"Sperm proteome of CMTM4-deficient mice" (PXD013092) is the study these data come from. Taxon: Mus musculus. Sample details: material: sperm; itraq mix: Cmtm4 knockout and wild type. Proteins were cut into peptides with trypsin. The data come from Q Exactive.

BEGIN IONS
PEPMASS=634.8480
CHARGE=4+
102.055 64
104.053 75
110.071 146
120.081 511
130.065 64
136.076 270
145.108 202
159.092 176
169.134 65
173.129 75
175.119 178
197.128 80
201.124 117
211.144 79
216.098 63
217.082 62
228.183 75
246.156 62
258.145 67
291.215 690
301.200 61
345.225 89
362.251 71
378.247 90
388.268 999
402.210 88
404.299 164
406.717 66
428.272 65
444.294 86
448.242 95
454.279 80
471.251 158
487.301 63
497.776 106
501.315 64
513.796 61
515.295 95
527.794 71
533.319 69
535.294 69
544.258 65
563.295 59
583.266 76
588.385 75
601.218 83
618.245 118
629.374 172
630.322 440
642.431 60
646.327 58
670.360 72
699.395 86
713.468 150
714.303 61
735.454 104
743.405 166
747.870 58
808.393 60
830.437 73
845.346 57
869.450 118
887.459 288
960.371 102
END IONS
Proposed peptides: {"(itraq4)-EGALDLSGLSAVDTSQLFSIPK(itraq4)": "90%"}
Chemical formula: C107[13C]6H186N26[15N]2O37; Monoisotopic mass: 2535.3676 Da; Error: -1.8 ppm; Explained intensity: 53%; Bond coverage: 10 of 21; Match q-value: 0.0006; Protein match: Phosphoenolpyruvate carboxykinase [GTP], mitochondrial (Pck2, Q8BH04); Location: 579-600; Organism: Mus musculus; Neutral mass: 2535.363 Da
Labelled peaks: imm E = 102.055 | imm F = 120.081 | cleaved tag = 145.108 | int LS-CO = 173.129 | int LS = 201.124 | int IP = 211.144 | int SQ = 216.098 | int DT = 217.082 | a(1) = 246.156 | int LSG = 258.145 | y(1) = 291.215 | y(2) = 388.268 | b(3) = 402.210 | a(4) = 487.301 | b(4) = 515.295 | y(4) = 588.385 | b(5) = 630.322 | y(5) = 735.454 | b(6) = 743.405 | b(7) = 830.437 | b(8)-H2O = 869.450 | b(8) = 887.459